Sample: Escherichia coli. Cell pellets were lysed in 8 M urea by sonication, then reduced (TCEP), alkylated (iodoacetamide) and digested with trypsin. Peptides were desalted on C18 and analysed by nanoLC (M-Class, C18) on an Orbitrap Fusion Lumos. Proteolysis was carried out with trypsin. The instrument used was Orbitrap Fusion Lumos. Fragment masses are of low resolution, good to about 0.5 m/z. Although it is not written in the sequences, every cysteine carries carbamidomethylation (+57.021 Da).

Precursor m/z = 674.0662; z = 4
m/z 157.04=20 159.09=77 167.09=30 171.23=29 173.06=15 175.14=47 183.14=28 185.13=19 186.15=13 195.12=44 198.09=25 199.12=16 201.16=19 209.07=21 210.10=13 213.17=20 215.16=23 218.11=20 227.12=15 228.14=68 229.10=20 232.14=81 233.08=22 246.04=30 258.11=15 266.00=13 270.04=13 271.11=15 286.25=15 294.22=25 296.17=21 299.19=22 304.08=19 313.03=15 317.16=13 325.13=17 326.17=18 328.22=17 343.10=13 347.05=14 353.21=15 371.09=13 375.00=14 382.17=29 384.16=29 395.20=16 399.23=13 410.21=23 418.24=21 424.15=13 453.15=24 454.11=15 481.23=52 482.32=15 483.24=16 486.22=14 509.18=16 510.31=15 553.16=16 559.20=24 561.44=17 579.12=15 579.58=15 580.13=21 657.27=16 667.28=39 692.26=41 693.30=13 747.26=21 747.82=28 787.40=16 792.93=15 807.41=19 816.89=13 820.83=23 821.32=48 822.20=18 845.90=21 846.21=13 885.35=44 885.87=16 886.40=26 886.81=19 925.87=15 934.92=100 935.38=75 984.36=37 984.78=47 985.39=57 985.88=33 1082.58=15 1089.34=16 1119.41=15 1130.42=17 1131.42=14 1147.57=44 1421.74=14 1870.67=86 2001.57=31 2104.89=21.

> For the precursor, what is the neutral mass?
2692.236 Da; that is (m/z − 1.00728) times 4.

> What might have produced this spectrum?
TGSAGGTGHVVEFCGEAIRDLSMEGR (0.99)

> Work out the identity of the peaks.
y1-H2O at 157.04, b2 at 159.09, y1 at 175.14, a3 at 218.11, b3-H2O at 228.14, y2 at 232.14, b3 at 246.04, b4-H2O at 299.19, b4 at 317.16, y5 at 579.12, y12 2+ at 667.28, y6 at 692.26, y6 iso1 at 693.30, y13 2+ at 747.82, y7 at 807.41, y23 3+ at 816.89, y14 2+ at 820.83, y24 3+ at 845.90, y15 2+ at 885.35, y16-H2O 2+ at 925.87, y16 2+ at 934.92, y17 2+ at 984.78, y10 at 1147.57, y18 at 2104.89

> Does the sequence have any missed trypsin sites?
1: after R19.